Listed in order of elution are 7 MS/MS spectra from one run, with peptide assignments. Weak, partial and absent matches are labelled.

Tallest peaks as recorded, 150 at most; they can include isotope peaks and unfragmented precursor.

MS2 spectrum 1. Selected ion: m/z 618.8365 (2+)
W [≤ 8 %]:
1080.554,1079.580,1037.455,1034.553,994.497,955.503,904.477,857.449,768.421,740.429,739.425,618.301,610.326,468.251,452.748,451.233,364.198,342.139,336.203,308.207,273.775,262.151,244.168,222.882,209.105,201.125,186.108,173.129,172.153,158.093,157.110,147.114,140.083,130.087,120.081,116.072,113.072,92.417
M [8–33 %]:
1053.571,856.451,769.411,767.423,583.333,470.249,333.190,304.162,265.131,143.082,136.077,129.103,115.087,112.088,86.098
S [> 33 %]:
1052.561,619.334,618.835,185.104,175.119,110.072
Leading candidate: [Formyl]-RPVSWIHASR
Confidence in the match: 90%
Calculated monoisotopic mass: 1235.6523 Da
Measured neutral mass: 1235.658 Da
Ion assignments: 86.10 -> Imm-L/I; 110.07 -> Imm-H; 112.09 -> Imm-R-NH3; 157.11 -> a1; 158.09 -> y1-NH3; 175.12 -> y1; 185.10 -> b1; 186.11 -> b1 isotope; 209.11 -> int(HA); 262.15 -> y2; 265.13 -> b2-NH3; 333.19 -> y3; 364.20 -> b3-NH3; 451.23 -> b4-NH3; 452.75 -> b7^2+; 468.25 -> b4; 470.25 -> y4; 583.33 -> y5; 610.33 -> prec-NH3^2+; 618.84 -> prec^2+; 619.33 -> prec^2+ isotope; 739.43 -> a6; 740.43 -> a6 isotope; 767.42 -> b6; 768.42 -> b6 isotope; 769.41 -> y6; 856.45 -> y7; 857.45 -> y7 isotope; 904.48 -> b7; 955.50 -> y8; 1034.55 -> y9-H2O; 1052.56 -> y9; 1053.57 -> y9 isotope

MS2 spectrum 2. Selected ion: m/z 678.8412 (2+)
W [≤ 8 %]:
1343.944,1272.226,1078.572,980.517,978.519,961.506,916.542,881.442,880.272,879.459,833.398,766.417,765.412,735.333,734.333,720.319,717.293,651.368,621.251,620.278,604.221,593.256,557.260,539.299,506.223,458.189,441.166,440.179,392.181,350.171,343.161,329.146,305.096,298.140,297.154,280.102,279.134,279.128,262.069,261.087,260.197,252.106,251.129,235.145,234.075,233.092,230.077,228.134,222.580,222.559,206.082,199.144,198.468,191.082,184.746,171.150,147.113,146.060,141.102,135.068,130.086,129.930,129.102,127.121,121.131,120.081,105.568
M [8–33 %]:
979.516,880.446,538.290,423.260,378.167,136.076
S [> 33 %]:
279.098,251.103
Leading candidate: DYVVN[Deamidated]NIDYLK
Confidence in the match: 95%
Calculated monoisotopic mass: 1355.6609 Da
Measured neutral mass: 1355.668 Da
Ion assignments: 129.10 -> y1-H2O; 130.09 -> y1-NH3; 136.08 -> Imm-Y; 147.11 -> y1; 171.15 -> int(VV-CO); 199.14 -> int(VV); 228.13 -> int(NI); 230.08 -> int(N[Deamidated]N); 251.10 -> a2; 252.11 -> a2 isotope; 260.20 -> y2; 261.09 -> b2-H2O; 279.10 -> b2; 280.10 -> b2 isotope; 329.15 -> int(VN[Deamidated]N); 343.16 -> int(N[Deamidated]NI); 350.17 -> a3; 378.17 -> b3; 392.18 -> int(IDY); 423.26 -> y3; 458.19 -> int(N[Deamidated]NID); 506.22 -> int(NIDY); 538.29 -> y4; 539.30 -> y4 isotope; 651.37 -> y5; 765.41 -> y6; 766.42 -> y6 isotope; 880.45 -> y7; 881.44 -> y7 isotope; 961.51 -> y8-H2O; 979.52 -> y8; 980.52 -> y8 isotope; 1078.57 -> y9

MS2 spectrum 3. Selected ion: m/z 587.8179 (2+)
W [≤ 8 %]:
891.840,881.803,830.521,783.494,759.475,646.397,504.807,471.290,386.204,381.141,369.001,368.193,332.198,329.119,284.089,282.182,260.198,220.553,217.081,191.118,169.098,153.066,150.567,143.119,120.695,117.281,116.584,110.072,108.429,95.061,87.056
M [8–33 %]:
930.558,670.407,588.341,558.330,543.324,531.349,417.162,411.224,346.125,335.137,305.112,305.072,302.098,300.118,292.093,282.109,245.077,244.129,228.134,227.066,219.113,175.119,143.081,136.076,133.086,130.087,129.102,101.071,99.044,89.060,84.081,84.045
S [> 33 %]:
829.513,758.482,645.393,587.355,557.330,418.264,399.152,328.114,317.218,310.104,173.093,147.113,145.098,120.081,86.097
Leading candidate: [Formyl]-ESTALNLTGLK
Confidence in the match: 80%
Not ruled out: ES[Formyl]TALNLTGLK (10%)
The fragments leave the site open.
Measured neutral mass: 1173.621 Da
Ion assignments, assuming the first: 84.05 -> Imm-E-H2O; 84.08 -> Imm-K-NH3; 86.10 -> Imm-L/I; 87.06 -> Imm-N; 129.10 -> y1-H2O; 130.09 -> y1-NH3; 145.10 -> int(TA-CO); 147.11 -> y1; 173.09 -> int(TA); 217.08 -> a2; 227.07 -> b2-H2O; 228.13 -> int(LN); 245.08 -> b2; 260.20 -> y2; 317.22 -> y3; 328.11 -> b3-H2O; 329.12 -> b3-H2O isotope; 346.13 -> b3; 386.20 -> int(NLTG); 399.15 -> b4-H2O; 417.16 -> b4; 418.26 -> y4; 531.35 -> y5; 645.39 -> y6; 646.40 -> y6 isotope; 758.48 -> y7; 829.51 -> y8; 830.52 -> y8 isotope; 930.56 -> y9

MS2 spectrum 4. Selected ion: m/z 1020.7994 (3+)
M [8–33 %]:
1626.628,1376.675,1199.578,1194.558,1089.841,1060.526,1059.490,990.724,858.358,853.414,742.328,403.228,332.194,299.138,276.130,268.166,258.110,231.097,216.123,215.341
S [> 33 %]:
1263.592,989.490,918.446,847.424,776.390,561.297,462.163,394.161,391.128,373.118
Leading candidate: [Carbamyl]-DTMAPIGEAGAAADAAASAADEAAAASQGTAGAGK
Confidence in the match: 40%
Measured neutral mass: 3059.376 Da
Ion assignments: 268.17 -> int(PIG); 332.19 -> y4; 373.12 -> b3-H2O; 391.13 -> b3; 403.23 -> y5; 462.16 -> b4; 561.30 -> y7; 776.39 -> y9; 847.42 -> y10; 858.36 -> b8; 918.45 -> y11; 989.49 -> y12; 1060.53 -> y13

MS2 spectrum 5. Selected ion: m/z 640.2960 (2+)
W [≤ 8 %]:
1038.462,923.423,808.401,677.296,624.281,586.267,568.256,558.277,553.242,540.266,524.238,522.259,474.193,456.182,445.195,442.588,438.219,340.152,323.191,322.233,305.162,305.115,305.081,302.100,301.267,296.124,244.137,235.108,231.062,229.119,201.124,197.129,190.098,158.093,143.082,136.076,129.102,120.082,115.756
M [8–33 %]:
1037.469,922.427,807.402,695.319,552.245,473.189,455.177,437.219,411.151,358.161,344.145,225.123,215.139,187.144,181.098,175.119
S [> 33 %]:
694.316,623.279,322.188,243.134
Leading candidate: [Formyl]-TLDDLAADDFR
Confidence in the match: 85%
Calculated monoisotopic mass: 1278.5728 Da
Measured neutral mass: 1278.577 Da
Ion assignments: 120.08 -> Imm-F; 143.08 -> int(AA); 158.09 -> y1-NH3; 175.12 -> y1; 201.12 -> int(LD-CO); 215.14 -> a2; 225.12 -> b2-H2O; 229.12 -> int(LD); 231.06 -> int(DD); 243.13 -> b2; 244.14 -> b2 isotope; 302.10 -> int(ADD); 305.16 -> y2-NH3; 322.19 -> y2; 323.19 -> y2 isotope; 340.15 -> b3-H2O; 344.15 -> int(LDD); 358.16 -> b3; 437.22 -> y3; 438.22 -> y3 isotope; 445.20 -> a4; 455.18 -> b4-H2O; 456.18 -> b4-H2O isotope; 473.19 -> b4; 474.19 -> b4 isotope; 552.25 -> y4; 558.28 -> a5; 568.26 -> b5-H2O; 586.27 -> b5; 623.28 -> y5; 624.28 -> y5 isotope; 677.30 -> y6-NH3; 694.32 -> y6; 695.32 -> y6 isotope; 807.40 -> y7; 808.40 -> y7 isotope; 922.43 -> y8; 923.42 -> y8 isotope

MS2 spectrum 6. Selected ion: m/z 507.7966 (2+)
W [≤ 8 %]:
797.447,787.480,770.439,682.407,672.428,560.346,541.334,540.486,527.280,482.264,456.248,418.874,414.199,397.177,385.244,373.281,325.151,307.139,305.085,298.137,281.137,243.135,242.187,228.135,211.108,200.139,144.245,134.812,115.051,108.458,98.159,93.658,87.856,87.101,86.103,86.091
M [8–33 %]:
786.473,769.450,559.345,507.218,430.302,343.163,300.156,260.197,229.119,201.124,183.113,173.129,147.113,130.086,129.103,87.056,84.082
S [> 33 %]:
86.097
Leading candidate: [Formyl]-SINLEGILK
Confidence in the match: 75%
Not ruled out: S[Formyl]INLEGILK (10%)
The fragments leave the site open.
Measured neutral mass: 1013.579 Da
Ion assignments, assuming the first: 84.08 -> Imm-K-NH3; 86.10 -> Imm-L/I; 87.06 -> Imm-N; 87.10 -> Imm-L/I isotope; 129.10 -> y1-H2O; 130.09 -> y1-NH3; 147.11 -> y1; 200.14 -> int(IN-CO); 201.12 -> a2; 211.11 -> b2-H2O; 228.14 -> int(IN); 229.12 -> b2; 242.19 -> y2-H2O; 243.14 -> int(LE); 260.20 -> y2; 300.16 -> int(LEG); 325.15 -> b3-H2O; 343.16 -> b3; 373.28 -> y3; 414.20 -> int(NLEG); 430.30 -> y4; 456.25 -> b4; 541.33 -> y5-H2O; 559.35 -> y5; 560.35 -> y5 isotope; 672.43 -> y6; 769.45 -> y7-NH3; 786.47 -> y7; 787.48 -> y7 isotope

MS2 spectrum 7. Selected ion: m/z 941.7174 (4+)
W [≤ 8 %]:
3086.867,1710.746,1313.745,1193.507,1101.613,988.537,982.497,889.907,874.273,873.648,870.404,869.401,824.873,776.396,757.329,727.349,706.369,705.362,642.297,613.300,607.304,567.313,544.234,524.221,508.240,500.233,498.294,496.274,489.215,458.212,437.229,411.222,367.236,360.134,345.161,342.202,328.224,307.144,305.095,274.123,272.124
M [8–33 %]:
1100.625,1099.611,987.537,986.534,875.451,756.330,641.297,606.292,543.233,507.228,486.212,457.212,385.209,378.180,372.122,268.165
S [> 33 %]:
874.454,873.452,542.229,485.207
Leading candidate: C[Pyro-carbamidomethyl]LDLGVDIIC[Carbamidomethyl]AQGGEGGGHTGDIATTILIPAVVEAC[Carbamidomethyl]K
Confidence in the match: 40%
Measured neutral mass: 3762.840 Da
Ion assignments: 268.17 -> int(PAV); 272.12 -> int(GVD); 274.12 -> int(IC[Carbamidomethyl]); 307.14 -> y2; 328.22 -> int(TIL); 342.20 -> int(LDL); 345.16 -> int(IC[Carbamidomethyl]A); 360.13 -> int(C[Carbamidomethyl]AQ); 367.24 -> int(PAVV); 372.12 -> b3; 378.18 -> y3; 385.21 -> int(DLGV); 437.23 -> y8^2+; 457.21 -> a4; 458.21 -> a4 isotope; 485.21 -> b4; 486.21 -> b4 isotope; 489.22 -> y4-H2O; 496.27 -> int(PAVVE); 507.23 -> y4; 524.22 -> b5-H2O; 542.23 -> b5; 543.23 -> b5 isotope; 544.23 -> b5 2nd isotope; 567.31 -> int(PAVVEA); 606.29 -> y5; 613.30 -> a6; 641.30 -> b6; 642.30 -> b6 isotope; 705.36 -> y6; 706.37 -> y6 isotope; 756.33 -> b7; 757.33 -> b7 isotope; 776.40 -> y7; 869.40 -> b8; 870.40 -> b8 isotope; 873.45 -> y8; 874.45 -> y8 isotope; 875.45 -> y8 2nd isotope; 982.50 -> b9; 986.53 -> y9; 987.54 -> y9 isotope; 988.54 -> y9 2nd isotope; 1099.61 -> y10; 1313.75 -> y12

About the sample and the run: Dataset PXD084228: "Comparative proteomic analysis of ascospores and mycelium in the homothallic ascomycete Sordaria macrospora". The sample originates from Sordaria macrospora. Conditions of this sample: genotype: wild type; medium: SWG medium. The peptides come from proteins digested with trypsin. Mass spectrometer Q Exactive HF, fragmentation HCD.